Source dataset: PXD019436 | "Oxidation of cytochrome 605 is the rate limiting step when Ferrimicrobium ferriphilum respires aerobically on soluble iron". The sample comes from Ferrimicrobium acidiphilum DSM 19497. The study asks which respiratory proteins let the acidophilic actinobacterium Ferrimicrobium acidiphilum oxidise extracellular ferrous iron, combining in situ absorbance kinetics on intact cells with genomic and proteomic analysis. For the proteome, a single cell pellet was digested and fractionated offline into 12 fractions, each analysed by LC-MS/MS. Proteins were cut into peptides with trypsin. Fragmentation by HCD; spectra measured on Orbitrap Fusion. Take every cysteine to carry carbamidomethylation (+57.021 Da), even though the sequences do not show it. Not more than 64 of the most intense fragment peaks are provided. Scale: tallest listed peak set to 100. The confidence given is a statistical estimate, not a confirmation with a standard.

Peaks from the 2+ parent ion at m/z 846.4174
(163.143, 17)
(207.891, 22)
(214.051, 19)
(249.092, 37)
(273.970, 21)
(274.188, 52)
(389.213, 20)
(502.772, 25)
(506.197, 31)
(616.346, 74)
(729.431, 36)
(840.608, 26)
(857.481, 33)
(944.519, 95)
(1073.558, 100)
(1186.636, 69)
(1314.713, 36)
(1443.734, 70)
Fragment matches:
274.188: y2 +VR
389.213: y3 +D
616.346: y6 +GAV
729.431: y7 +L
857.481: y8 +Q
944.519: y9 +S
1073.558: y10 +E
1186.636: y11 +L
1314.713: y12 +Q
1443.734: y13 +E
249.092: b2 +TM[Oxidation]
506.197: b4 +EQ
Ranking: {"TM[Oxidation]EQLESQLGAVDVR": "99%"}
Monoisotopic mass: 1690.8196 Da
Precursor error: +0.4 ppm
Explained intensity: 83%
Bond coverage: 10 of 14
Residues the ladder does not order: T1-M2, G10-V12, V14-R15